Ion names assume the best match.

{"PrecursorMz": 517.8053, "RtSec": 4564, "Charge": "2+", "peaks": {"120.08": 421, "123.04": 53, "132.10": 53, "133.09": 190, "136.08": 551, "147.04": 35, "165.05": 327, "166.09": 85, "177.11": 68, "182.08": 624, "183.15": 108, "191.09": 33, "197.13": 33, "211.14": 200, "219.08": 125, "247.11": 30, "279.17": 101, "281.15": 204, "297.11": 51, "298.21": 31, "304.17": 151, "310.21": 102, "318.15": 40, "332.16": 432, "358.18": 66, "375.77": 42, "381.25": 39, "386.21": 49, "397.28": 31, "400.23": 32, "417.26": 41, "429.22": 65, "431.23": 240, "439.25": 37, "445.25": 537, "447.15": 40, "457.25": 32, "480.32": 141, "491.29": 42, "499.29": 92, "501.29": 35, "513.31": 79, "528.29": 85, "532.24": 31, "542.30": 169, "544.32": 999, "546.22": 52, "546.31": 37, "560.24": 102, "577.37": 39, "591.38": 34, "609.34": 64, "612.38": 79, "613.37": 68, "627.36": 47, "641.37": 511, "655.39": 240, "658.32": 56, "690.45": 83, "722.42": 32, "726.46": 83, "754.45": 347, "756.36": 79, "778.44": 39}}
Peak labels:
  182.08 y(1) +Y
  281.15 y(2) +V
  491.29 y(4) +PL
  219.08 b(2) +M[+15.9949]A
  332.16 b(3) +L
  445.25 b(4) +L
  544.32 b(5) +V
  641.37 b(6) +P
  754.45 b(7) +L
  381.25 b(4)-CH4SO
  480.32 b(5)-CH4SO
  577.37 b(6)-CH4SO
  690.45 b(7)-CH4SO
  191.09 a(2)
  304.17 a(3)
  613.37 a(6)
  726.46 a(7)
  183.15 internal-PL-CO
  197.13 internal-VP
  211.14 internal-PL
  298.21 internal-ALL
  310.21 internal-LVP
  397.28 internal-ALLV
  136.08 imm(Y)
What it could be:
* M[+15.9949]ALLVPLVY (confidence 0.99)
Chemical formula: C50H83N9O12S
Precursor error: +7.6 ppm
Intensity explained: 61%
Bond coverage: 7 of 8
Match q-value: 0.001
From protein: Cytochrome c1, heme protein, mitochondrial (CYC1, P08574)
Taxon: Homo sapiens
Order taken from the database: M1-A2

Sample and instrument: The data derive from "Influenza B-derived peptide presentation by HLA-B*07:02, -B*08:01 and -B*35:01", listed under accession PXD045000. In terms of species, the sample is from Homo sapiens. Recorded for this sample: strain: C1R.B*35:01; material: B-lymphoblastoid cells; genotype: transfected with HLA-B*35:01; treatment: uninfected; extract: HLA class I peptides immunopurified with W6/32 antibody; fraction: pool 2. Digestion: none; peptides measured without protease treatment. Analysis was carried out on Q Exactive.